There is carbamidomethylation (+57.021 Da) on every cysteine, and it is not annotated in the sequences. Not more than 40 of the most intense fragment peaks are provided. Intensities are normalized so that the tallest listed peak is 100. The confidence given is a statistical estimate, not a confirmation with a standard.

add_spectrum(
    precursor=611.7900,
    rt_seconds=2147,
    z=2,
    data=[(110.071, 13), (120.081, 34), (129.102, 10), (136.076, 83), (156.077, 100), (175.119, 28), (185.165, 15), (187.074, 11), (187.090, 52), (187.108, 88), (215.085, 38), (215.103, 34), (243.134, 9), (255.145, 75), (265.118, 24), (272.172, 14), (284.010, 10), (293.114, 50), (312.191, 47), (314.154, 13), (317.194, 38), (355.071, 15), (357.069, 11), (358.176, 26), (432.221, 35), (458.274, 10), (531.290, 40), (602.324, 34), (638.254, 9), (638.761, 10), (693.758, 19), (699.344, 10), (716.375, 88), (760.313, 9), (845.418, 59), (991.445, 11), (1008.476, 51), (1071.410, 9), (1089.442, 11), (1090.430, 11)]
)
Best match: DVYENAVDAAR
Chance of being right: 0.99
Precursor error: +2.3 ppm; Protein: WASH complex subunit 4 (WASHC4, Q2M389); Observed mass: 1221.565 Da
Assignments: 716.38: y7, 187.11: a2, 136.08: immonium Y, 845.42: y8, 1008.48: y9, 293.11: int(YE), 531.29: y5, 317.19: y3, 432.22: y4, 215.10: b2, 602.32: y6, 175.12: y1, 265.12: int(YE-CO), 991.45: y9-NH3, 187.07: int(DA), 699.34: y7-NH3

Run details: Taxon: Homo sapiens. Fragmentation type: HCD.